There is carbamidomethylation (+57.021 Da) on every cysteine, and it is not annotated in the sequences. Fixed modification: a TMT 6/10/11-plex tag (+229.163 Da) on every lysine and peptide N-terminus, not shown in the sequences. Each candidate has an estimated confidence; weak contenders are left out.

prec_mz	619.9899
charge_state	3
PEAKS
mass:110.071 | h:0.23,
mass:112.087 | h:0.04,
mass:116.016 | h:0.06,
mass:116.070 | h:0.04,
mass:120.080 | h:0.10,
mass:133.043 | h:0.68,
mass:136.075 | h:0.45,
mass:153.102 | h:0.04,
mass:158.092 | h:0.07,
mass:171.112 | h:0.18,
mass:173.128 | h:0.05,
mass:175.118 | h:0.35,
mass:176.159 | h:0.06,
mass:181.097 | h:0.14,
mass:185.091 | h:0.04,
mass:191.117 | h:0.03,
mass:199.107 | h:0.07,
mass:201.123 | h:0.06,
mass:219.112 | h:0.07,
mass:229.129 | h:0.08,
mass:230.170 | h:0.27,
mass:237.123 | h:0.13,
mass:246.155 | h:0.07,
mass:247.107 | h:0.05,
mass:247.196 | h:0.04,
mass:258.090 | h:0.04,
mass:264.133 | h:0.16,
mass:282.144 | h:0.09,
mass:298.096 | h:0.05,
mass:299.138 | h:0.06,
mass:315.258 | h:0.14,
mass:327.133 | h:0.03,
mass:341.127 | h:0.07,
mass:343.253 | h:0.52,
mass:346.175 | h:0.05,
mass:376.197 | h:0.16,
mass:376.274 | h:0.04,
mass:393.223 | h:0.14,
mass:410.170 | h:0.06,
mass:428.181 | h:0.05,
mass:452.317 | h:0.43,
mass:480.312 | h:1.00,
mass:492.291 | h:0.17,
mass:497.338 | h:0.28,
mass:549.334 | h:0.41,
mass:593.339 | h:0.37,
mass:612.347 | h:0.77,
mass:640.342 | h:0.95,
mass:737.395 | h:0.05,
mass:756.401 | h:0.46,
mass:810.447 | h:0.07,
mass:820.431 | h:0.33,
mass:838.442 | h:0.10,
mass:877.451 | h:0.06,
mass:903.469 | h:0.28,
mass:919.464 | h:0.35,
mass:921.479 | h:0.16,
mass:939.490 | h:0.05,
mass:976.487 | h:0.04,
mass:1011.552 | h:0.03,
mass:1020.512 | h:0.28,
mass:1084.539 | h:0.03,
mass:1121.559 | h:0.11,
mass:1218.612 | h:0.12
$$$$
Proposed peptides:
* LHCPTTYYTVFAR | 0.99
PTMs: only the fixed ones
Calculated monoisotopic mass: 1856.9446 Da
Explained intensity: 84%
Backbone bonds with an ion: 12 of 12
Species: Nematostella vectensis
Labelled peaks: {"110.071": "H immonium", "112.087": "R-NH3 immonium", "120.080": "F immonium", "133.043": "C(cam) immonium", "136.075": "Y immonium", "158.092": "y1-NH3+", "171.112": "int PT-CO", "173.128": "int TV-CO", "175.118": "y1+", "181.097": "int PT-H2O", "191.117": "int FA-CO", "199.107": "int PT", "201.123": "int TV", "219.112": "int FA", "229.129": "y2-NH3+", "230.170": "whole tag", "246.155": "y2+", "258.090": "int CP", "298.096": "int HC", "299.138": "int YY-CO", "315.258": "a1+", "327.133": "int YY", "343.253": "b1+", "376.197": "y3-NH3+", "393.223": "y3+", "410.170": "int TYY-H2O", "428.181": "int TYY", "452.317": "a2+", "480.312": "b2+", "492.291": "y4+", "593.339": "y5+", "612.347": "a3+", "640.342": "b3+", "737.395": "b4+", "756.401": "y6+", "810.447": "a5+", "820.431": "b5-H2O+", "838.442": "b5+", "919.464": "y7+", "921.479": "b6-H2O+", "939.490": "b6+", "1020.512": "y8+", "1084.539": "b7-H2O+", "1121.559": "y9+", "1218.612": "y10+"}

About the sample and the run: The material is from Nematostella vectensis. Recorded for this sample: material: decellularized mesoglea (extracellular matrix). Digestion enzyme: trypsin. Instrument = Q Exactive.